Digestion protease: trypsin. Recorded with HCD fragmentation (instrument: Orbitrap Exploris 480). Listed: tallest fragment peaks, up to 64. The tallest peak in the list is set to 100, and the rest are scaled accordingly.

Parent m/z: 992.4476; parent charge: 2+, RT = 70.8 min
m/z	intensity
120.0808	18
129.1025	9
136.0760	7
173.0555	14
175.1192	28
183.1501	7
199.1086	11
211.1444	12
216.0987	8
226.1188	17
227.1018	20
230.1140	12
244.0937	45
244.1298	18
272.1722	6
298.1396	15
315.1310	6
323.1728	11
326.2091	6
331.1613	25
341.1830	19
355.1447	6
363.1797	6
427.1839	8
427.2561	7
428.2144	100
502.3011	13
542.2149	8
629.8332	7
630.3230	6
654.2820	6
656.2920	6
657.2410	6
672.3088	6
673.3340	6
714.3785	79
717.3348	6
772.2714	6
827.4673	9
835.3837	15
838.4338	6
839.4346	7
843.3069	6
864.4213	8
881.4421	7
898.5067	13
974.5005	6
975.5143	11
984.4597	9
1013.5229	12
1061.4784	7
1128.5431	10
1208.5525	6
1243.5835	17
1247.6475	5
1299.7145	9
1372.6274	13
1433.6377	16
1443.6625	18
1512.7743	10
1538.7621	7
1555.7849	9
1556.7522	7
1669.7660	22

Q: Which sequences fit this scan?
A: DGAAPEAEDDDAIPDLVDR
Confidence in the match: 0.99
Competing matches: none

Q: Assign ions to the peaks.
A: 173.0555 b2 | 175.1192 y1 | 216.0987 a3 | 244.0937 b3 | 298.1396 int. APE | 315.1310 b4 | 427.1839 int. PEAE | 502.3011 y4 | 542.2149 int. PEAED | 657.2410 int. PEAEDD | 714.3785 y6 | 827.4673 y7 | 835.3837 y15²⁺ | 898.5067 y8 | 1013.5229 y9 | 1128.5431 y10 | 1243.5835 y11 | 1372.6274 y12 | 1443.6625 y13 | 1669.7660 y15

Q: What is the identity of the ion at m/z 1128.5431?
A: m/z 1128.5431 is y10: the last 10 residues (DDAIPDLVDR), charge 1+.

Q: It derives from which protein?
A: Nascent polypeptide-associated complex subunit beta (EGD1, A0ABP0BIA6, Sporothrix eucalyptigena), residues 135 to 153.

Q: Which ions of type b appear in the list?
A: b2, b3 and b4.

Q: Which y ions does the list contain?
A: y1, y4, y6, y7, y8, y9, y10, y11, y12, y13 and y15.